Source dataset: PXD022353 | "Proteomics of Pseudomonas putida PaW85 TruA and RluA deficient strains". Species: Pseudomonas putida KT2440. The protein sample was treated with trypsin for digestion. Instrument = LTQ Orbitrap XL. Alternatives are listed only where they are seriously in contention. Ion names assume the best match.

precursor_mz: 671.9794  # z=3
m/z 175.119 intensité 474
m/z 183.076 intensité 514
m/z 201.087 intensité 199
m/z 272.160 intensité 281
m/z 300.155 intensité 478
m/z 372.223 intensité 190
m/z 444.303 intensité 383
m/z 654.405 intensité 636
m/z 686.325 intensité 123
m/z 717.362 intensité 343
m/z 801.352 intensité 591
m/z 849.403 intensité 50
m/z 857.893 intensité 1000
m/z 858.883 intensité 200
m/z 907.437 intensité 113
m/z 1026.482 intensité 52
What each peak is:
857.893	y16++
801.352	y15++
183.076	b2-H2O
300.155	b3
272.160	a3
201.087	b2
372.223	y4
686.325	y13++
907.437	y17++
1026.482	y10
Likeliest peptide: (+42.01)-SAVIDDHAHGHDHAHGPAK [0.90]
PTMs: acetylation on the N-terminus
Formula: C85H124N30O28
Mass error: -1.9 ppm
Share of listed intensity explained: 63%
From protein: Cytochrome c oxidase subunit 1 (ctaD, Q88RM5)
Precursor neutral mass: 2012.916 Da
Order taken from the database: S1-A2, H7-H9, G10-H15, G16-K19